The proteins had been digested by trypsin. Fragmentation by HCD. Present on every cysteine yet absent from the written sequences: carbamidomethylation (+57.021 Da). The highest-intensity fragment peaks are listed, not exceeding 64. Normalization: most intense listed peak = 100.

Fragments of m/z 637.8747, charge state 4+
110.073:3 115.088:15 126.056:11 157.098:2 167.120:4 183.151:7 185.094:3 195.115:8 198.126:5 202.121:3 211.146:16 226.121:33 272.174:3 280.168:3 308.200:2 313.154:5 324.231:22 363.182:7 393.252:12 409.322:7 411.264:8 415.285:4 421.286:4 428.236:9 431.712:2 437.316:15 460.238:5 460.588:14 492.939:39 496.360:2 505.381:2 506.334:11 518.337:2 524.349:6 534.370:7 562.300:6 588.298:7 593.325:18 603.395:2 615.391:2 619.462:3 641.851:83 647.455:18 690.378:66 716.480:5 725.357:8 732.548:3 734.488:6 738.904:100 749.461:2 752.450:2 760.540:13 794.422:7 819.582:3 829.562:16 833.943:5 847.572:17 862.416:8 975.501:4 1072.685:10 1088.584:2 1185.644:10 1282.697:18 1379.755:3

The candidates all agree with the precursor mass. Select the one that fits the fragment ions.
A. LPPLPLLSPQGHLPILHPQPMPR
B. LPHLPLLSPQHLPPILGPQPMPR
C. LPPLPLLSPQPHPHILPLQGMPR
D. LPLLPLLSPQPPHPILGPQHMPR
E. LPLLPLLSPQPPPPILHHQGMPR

The answer is E. Matched b and y ions by option: 9 for A, 2 for B, 7 for C, 17 for D and 27 for E.

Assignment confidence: near certain, 98%
Identified fragments:
110.073 H immonium
157.098 int. SP-CO
167.120 int. PP-CO
183.151 a2
185.094 int. SP
195.115 int. PP
198.126 int. PQ-CO
211.146 b2
226.121 int. PQ
272.174 y2
308.200 int. PPI
313.154 int. SPQ
324.231 b3
363.182 y6++
409.322 a4
411.264 int. PLLS
421.286 int. PLLP
428.236 y11+++
431.712 y7++
437.316 b4
460.238 y4
460.588 y12+++
492.939 y13+++
518.337 int. PPPIL
534.370 b5
588.298 y5
593.325 y10++
615.391 int. PPPPIL
619.462 a6
641.851 y11++
647.455 b6
690.378 y12++
725.357 y6
732.548 a7
738.904 y13++
760.540 b7
794.422 y14-NH3++
819.582 a8
829.562 b8-H2O
847.572 b8
862.416 y7
975.501 y8
1072.685 b10
1088.584 y9
1185.644 y10
1282.697 y11
1379.755 y12